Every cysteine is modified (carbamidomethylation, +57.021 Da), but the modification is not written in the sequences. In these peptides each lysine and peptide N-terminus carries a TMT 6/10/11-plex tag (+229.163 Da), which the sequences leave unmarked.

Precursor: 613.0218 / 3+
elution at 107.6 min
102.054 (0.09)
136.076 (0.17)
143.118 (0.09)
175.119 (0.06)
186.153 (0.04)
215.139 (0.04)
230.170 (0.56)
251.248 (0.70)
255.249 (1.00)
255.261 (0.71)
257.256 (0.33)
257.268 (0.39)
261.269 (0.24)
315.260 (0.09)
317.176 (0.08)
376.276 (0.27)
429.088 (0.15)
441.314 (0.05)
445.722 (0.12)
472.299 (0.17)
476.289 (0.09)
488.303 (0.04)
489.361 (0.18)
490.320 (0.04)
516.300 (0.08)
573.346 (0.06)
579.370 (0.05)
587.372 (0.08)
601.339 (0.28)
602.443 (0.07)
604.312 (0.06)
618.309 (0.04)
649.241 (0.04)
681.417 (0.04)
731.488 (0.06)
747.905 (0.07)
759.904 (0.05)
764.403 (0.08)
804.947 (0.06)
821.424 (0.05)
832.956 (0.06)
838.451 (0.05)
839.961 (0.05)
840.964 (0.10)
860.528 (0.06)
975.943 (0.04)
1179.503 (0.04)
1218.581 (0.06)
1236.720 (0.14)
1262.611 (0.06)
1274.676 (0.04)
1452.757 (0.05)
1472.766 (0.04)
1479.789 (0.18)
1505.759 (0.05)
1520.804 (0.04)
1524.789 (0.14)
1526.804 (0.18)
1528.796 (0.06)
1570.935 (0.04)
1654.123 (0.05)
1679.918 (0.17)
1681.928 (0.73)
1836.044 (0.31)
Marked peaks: 376.28 = y1, 489.36 = y2, 602.44 = y3, 731.49 = y4, 860.53 = y5, 1236.72 = y8, 747.91 = y10^2+, 472.30 = b2, 601.34 = b3, 764.40 = b4, 821.42 = b5, 618.31 = b8^2+, 1218.58 = b8-NH3, 315.26 = a1, 573.35 = a3, 102.05 = E immonium, 136.08 = Y immonium, 230.17 = cleaved tag
Sequence: LEEYGREELLK (99%)
Modifications: only the fixed ones
Theoretical neutral mass: 1836.0399 Da
Intensity explained: 26%
Cleavages seen: 10 of 10
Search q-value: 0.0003
Precursor neutral mass: 1836.044 Da

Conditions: The sample material stems from Cyprinodon variegatus. Sample details: run type: fraction series; material: liver; sex: male; TMT mix: 5 ethinyl estradiol 100 ng/L pools and 5 solvent control (DMSO) pools; time: 7 days exposure. Protease for the digest: trypsin. Acquisition was done on LTQ Orbitrap Elite.